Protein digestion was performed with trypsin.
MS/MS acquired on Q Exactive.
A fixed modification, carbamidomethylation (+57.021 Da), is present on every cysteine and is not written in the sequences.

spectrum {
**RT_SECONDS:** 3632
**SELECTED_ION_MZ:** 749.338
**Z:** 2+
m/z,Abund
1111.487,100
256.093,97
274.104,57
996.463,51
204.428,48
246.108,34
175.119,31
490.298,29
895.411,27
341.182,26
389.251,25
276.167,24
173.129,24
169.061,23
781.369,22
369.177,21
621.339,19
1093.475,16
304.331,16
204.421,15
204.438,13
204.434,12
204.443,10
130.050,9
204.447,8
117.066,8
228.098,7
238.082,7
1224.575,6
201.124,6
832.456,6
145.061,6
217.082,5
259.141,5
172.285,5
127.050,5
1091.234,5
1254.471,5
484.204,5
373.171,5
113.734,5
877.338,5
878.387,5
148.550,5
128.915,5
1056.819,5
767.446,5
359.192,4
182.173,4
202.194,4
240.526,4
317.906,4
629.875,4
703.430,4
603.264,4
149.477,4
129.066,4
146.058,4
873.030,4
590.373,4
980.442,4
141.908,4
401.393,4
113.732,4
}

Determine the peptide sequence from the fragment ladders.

Precursor record: m/z 749.338 | charge 2+ | neutral mass 1496.661 Da.

With water plus a proton (19.018) as the starting point, the y ladder from the C-terminus reads:
y1 175.119: +156.101 = R
y2 276.167: +101.048 = T
y3 389.251: +113.084 = L/I
y4 490.298: +101.047 = T
y5 621.339: +131.041 = M
y6 781.369: +160.030 = C(+57.02)
y7 895.411: +114.042 = N
y8 996.463: +101.052 = T
y9 1111.487: +115.024 = D
y10 1224.575: +113.088 = L/I
What remains between the final y ion and the whole peptide (MH+)? 273.09 = a mass that would fit S + W

b fragments, read from the N-terminus, starting with one proton (1.007):
b1 130.050: +129.043 = tentatively E
b3 274.104: +144.054 = a mass that would fit G + S
b ion 603.264: +329.160 = residues left unassigned
b ion 877.338: +274.074 = a mass that would fit C(+57.02) + N

Combined: [129.043][144.054]LDTNCMTLTR. These steps give only the mass of each gap. Read L as L or I.

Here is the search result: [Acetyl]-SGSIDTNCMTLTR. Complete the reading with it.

The gap of 129.043 is [Acetyl]-S, calculated 129.043.
The gap of 144.054 is GS, calculated 144.053.
The whole peptide comes to 1496.660 Da, against 1496.661 measured.

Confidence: very strong
Fragment matches:
117.066: internal-GS-CO
127.050: internal-GS-H2O
130.050: b1
145.061: internal-GS
169.061: b2-H2O
173.129: internal-SI-CO
175.119: y1
201.124: internal-SI
217.082: internal-DT
246.108: a3
256.093: b3-H2O
259.141: y2-NH3
274.104: b3
276.167: y2
369.177: b4-H2O
373.171: internal-GSID
389.251: y3
484.204: b5-H2O
490.298: y4
603.264: b6
621.339: y5
781.369: y6
877.338: b8
878.387: y7-NH3
895.411: y7
996.463: y8
1093.475: y9-H2O
1111.487: y9
1224.575: y10